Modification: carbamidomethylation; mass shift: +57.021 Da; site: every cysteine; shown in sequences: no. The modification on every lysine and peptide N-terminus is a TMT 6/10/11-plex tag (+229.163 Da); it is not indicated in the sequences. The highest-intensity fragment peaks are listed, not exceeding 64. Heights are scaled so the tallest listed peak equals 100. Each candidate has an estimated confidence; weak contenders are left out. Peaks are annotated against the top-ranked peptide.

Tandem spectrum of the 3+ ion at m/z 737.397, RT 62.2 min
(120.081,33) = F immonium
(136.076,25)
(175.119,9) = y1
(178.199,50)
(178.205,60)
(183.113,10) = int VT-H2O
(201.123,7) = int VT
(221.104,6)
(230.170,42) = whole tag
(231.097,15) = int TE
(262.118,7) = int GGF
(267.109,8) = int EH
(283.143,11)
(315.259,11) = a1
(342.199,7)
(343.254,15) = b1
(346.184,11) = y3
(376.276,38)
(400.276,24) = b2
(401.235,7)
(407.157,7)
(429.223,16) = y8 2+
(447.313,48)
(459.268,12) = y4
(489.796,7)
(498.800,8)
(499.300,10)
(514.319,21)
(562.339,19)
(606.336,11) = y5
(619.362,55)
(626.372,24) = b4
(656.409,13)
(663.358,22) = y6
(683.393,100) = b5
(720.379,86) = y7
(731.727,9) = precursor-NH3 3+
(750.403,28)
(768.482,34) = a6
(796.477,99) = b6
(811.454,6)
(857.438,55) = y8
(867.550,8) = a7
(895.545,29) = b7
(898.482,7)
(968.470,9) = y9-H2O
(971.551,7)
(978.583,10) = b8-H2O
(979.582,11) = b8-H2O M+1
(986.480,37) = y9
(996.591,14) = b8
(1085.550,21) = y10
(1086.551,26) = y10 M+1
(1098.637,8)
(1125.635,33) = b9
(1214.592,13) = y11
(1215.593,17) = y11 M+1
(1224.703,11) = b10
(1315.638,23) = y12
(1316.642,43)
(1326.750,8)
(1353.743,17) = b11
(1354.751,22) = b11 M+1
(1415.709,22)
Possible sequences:
1) IGPEGLVTEVEHGGFLGNR | very high
Chemical formula: C95[13C]4H157N26[15N]O30; Monoisotopic mass: 2209.1694 Da; Bond coverage: 16 of 18; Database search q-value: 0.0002; Observed mass: 2209.169 Da; Order taken from the database: P3-E4, G17-N18

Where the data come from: Origin (species): Mus musculus. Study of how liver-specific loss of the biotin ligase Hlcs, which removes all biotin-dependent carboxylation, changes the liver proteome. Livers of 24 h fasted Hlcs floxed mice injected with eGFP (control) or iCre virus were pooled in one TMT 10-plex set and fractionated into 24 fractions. Sample details: run type: fraction series; material: liver; genotype: Hlcs floxed; time: 24 h fasted; tmt mix: eGFP-injected control and iCre-injected Hlcs liver knockout; fraction: 2. Digestion enzyme: trypsin. Recorded with HCD fragmentation (instrument: Orbitrap Fusion Lumos).